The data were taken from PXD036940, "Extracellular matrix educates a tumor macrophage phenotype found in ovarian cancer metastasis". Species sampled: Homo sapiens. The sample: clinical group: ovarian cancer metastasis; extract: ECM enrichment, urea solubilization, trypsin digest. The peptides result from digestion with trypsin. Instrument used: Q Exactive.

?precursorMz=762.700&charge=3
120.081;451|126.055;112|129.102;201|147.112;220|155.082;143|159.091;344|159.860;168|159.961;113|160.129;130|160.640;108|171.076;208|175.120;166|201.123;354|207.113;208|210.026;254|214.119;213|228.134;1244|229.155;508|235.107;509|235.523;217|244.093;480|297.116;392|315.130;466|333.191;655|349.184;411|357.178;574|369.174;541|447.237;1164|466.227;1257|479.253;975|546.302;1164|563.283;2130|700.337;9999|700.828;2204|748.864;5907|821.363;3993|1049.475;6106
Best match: LNEASFQPPPGVN[+0.9840]IC[+57.0215]DVNWK
Probability: 95%
Formula: C102H152N26O32S
Monoisotopic mass: 2285.0787 Da
Explained intensity: 87%
Species: Homo sapiens
Neutral mass: 2285.078 Da
Labelled peaks: 120.081 (immonium F) | 129.102 (y(1)-H2O) | 147.112 (y(1)) | 155.082 (PG internal) | 159.091 (immonium W) | 207.113 (SF-CO internal) | 214.119 (VN internal) | 228.134 (b(2)) | 235.107 (SF internal) | 244.093 (NE internal) | 315.130 (NEA internal) | 333.191 (y(2)) | 349.184 (PPPG internal) | 357.178 (b(3)) | 369.174 (PGVN[+0.9840] internal) | 447.237 (y(3)) | 466.227 (PPGVN[+0.9840] internal) | 546.302 (y(4)) | 563.283 (PPPGVN[+0.9840] internal) | 700.337 (y(12)++) | 748.864 (y(13)++) | 821.363 (y(6)) | 1049.475 (y(8))